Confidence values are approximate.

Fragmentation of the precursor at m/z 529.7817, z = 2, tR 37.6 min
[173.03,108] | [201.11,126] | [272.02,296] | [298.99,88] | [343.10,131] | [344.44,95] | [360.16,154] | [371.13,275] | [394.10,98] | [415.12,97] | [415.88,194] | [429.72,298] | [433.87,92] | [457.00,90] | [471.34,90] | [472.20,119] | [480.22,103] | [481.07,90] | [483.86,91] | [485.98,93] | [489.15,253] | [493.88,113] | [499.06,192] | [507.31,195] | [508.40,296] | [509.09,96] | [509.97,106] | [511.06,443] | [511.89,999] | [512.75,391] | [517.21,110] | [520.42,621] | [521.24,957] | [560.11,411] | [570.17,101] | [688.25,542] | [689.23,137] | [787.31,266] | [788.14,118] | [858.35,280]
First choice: SLAVQAEANR
Assignment confidence: very high
PTMs: none | Chemical formula: C43H75N15O16 | Precursor mass error: -2.6 ppm | Share of listed intensity explained: 51% | Stretches of unproven order: S1-L2, A8-R10
Peak assignments:
a2: 173.03
b2: 201.11
b3 or y2-NH3: 272.02
y3-NH3 or a4: 343.10
y3: 360.16
b4: 371.13
y7(2+): 394.10
y8(2+): 429.72
y4: 489.15
b5: 499.06
precursor-H2O(2+): 521.24
y5: 560.11
b6: 570.17
y6: 688.25
y6 iso1: 689.23
y7: 787.31
y7 iso1: 788.14
y8: 858.35

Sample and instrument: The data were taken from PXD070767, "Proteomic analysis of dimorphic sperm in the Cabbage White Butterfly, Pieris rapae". Species of origin: Pieris rapae rapae. Sample conditions: health: wild-caught adult male. The enzyme used for digestion was trypsin. Recorded with CID fragmentation (instrument: Orbitrap Fusion Lumos). Fragment tolerance: 0.5 m/z.